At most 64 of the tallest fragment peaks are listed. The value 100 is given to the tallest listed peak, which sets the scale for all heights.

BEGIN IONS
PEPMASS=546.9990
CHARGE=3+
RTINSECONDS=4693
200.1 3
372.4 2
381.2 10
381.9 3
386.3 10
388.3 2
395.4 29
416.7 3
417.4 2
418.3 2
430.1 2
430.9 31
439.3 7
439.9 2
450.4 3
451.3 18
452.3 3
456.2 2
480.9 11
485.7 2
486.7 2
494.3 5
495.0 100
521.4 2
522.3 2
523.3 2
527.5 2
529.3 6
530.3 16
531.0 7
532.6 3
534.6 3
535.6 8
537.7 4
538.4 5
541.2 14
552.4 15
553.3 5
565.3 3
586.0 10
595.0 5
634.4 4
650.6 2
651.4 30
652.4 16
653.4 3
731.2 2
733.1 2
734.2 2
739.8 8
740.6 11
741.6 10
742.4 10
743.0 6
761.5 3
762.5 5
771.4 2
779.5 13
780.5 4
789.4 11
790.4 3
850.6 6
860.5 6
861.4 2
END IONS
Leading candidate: [+304.2071]-IFSHAQVTK[+304.2071] (confidence 0.99)
PTMs: a TMTpro tag on the N-terminus and a TMTpro tag on K9 | Chemical formula: C63[13C]14H125N15[15N]4O19 | Calculated mass: 1637.9750 Da | Error: +0.1 ppm | Bond coverage: 8 of 8 | Precursor neutral mass: 1637.975 Da | Specificity: one end was not made by the enzyme | Order not fixed by the main ion series: none
Fragment matches: 381.2 y4-H2O 2+; 386.3 b4-H2O 2+; 395.4 b4 2+; 418.3 b1; 430.9 b5 2+; 451.3 y1; 452.3 y1 isotope; 494.3 y6 2+; 495.0 b6 2+; 537.7 y7 2+; 541.2 p-H2O 3+; 552.4 y2; 553.3 y2 isotope; 565.3 b2; 586.0 b8-H2O 2+; 595.0 b8 2+; 651.4 y3; 762.5 y4-NH3; 771.4 b4-H2O; 779.5 y4; 780.5 y4 isotope; 789.4 b4; 790.4 b4 isotope; 850.6 y5; 860.5 b5; 861.4 b5 isotope

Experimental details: Sample from Homo sapiens. Experimental condition: strain: HEK293; material: streptavidin pulldown of cell lysate; extract: biotinylated proteins (BASU proximity labelling, streptavidin enrichment); mixed conditions: ZIKV sfRNA-BoxB or control RNA motif, Zika virus or mock infection. Enzymatic digestion was performed using trypsin. Setup: Q Exactive HF, CID. Fragments were measured at unit resolution, so match them within 0.5 m/z.